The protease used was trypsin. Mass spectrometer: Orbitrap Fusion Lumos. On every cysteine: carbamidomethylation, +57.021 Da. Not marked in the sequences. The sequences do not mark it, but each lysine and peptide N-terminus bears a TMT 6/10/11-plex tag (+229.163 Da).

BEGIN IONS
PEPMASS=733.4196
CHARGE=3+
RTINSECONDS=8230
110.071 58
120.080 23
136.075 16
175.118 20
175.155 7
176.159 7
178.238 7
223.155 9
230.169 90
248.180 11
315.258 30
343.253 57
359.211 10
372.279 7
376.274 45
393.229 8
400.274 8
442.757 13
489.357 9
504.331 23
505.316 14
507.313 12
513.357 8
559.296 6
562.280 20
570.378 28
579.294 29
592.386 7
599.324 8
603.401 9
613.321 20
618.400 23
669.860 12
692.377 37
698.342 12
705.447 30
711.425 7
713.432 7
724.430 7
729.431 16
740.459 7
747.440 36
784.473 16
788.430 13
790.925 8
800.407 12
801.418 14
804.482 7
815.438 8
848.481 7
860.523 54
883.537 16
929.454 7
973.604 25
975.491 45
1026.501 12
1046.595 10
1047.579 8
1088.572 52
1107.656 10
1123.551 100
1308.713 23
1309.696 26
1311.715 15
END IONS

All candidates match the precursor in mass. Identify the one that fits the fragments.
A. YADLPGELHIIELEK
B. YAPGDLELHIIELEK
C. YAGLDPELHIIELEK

Result: A, YADLPGELHIIELEK.

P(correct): 99%
Ions assigned: 230.169: cleaved tag, 110.071: imm H, 860.523: y5+, 1088.572: b8+, 975.491: b7+, 376.274: y1+, 692.377: b4+, 747.440: y4+, 579.294: b3+, 973.604: y6+, 618.400: y3+, 613.321: b9++, 729.431: y4-H2O+, 136.075: imm Y, 505.316: y2+, 669.860: b10++, 393.229: b1+, 790.925: b12++